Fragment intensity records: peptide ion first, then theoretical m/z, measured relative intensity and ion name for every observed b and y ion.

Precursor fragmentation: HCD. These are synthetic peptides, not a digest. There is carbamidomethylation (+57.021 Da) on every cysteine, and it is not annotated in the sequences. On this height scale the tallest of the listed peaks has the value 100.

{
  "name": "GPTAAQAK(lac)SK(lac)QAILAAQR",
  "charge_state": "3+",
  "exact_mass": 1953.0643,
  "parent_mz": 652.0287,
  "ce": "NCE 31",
  "peak_mz": [155.08,175.12,256.13,279.67,303.18,327.17,371.73,374.21,398.20,399.21,445.25,526.26,535.82,542.79,558.34,597.30,606.81,642.33,671.42,679.39,742.46,797.42,826.45,870.52,884.45,1070.63,1084.56,1157.66,1212.62,1283.66,1357.78],
  "rel_int": [7,31,10,2,7,9,1,16,11,3,53,12,1,2,100,10,6,14,45,2,45,23,1,34,6,1,12,8,1,7,1],
  "ann": ["b2","y1","b3","y5++","y2","b4","y7++","y3","b5","b8++","y4","b6","y9++","b10++","y5","b7","b11++","b12++","y6","y11++","y7","b8","b16++","y8","b9","y9","b10","y10","b11","b12","y11"]
}

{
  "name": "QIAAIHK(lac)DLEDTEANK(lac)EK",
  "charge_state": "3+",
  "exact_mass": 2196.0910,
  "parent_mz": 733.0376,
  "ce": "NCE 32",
  "peak_mz": [147.11,242.15,276.16,295.66,313.19,384.22,395.70,446.22,475.26,476.27,497.31,590.31,624.80,634.37,661.35,682.31,782.37,790.39,834.48,850.90,891.44,907.44,942.96,961.48,978.48,1006.47,1026.00,1035.02,1062.59,1135.51,1191.64,1248.60,1306.66,1363.62,1563.74],
  "rel_int": [46,33,51,1,8,3,2,9,7,46,1,52,1,6,100,1,2,50,4,20,67,7,13,6,64,92,1,1,2,43,1,15,1,22,11],
  "ann": ["y1","b2","y2","y4++","b3","b4","y6++","y7++","b8++","y3","b5","y4","y10++","b6","y5","y11++","y12++","y6","b7","y13++","y7","y14++","y15++","b16++","y16++","y8","b17++","y17++","b9","y9","b10","y10","b11","y11","y12"]
}

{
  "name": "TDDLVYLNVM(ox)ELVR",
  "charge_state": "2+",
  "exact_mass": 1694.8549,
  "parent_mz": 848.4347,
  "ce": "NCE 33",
  "peak_mz": [175.12,217.08,274.19,332.11,387.27,445.19,516.31,544.26,663.35,762.42,820.41,876.46,989.54,1152.61,1251.68],
  "rel_int": [33,18,3,100,5,27,4,6,6,7,3,22,17,46,11],
  "ann": ["y1","b2","y2","b3","y3","b4","y4","b5","y5","y6","b7","y7","y8","y9","y10"]
}